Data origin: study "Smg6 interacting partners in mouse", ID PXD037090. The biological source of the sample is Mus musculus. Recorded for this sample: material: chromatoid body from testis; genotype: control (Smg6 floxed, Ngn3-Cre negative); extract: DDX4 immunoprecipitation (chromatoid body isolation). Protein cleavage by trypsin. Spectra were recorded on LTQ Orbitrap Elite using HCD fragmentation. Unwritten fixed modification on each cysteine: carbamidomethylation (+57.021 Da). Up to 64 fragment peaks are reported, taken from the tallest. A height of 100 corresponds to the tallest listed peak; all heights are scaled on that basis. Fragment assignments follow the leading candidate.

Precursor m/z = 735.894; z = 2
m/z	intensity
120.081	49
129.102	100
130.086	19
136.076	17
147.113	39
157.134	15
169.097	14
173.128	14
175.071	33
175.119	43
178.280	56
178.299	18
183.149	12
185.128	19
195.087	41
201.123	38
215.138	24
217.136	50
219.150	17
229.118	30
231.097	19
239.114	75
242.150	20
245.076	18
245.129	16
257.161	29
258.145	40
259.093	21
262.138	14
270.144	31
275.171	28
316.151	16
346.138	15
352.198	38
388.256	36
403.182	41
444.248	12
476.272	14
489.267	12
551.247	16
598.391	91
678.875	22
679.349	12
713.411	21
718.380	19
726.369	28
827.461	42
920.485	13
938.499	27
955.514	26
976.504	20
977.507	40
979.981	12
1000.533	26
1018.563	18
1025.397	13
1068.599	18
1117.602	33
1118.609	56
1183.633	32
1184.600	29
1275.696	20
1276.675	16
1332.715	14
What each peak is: 129.102 -> y1-H2O; 130.086 -> y1-NH3; 147.113 -> y1; 175.071 -> b2; 257.161 -> y2-H2O; 258.145 -> y2-NH3; 270.144 -> b3-H2O; 275.171 -> y2; 316.151 -> SID internal; 388.256 -> y3; 403.182 -> b4; 598.391 -> y5; 827.461 -> y7; 938.499 -> y8-NH3; 955.514 -> y8; 1068.599 -> y9; 1183.633 -> y10
Peptide: SSIDLQNDPIIQK
Estimated probability: 0.99
Next best: none
PTMs: none
Share of listed intensity explained: 36%
Taxon: Mus musculus
Order taken from the database: N7-D8, P9-I10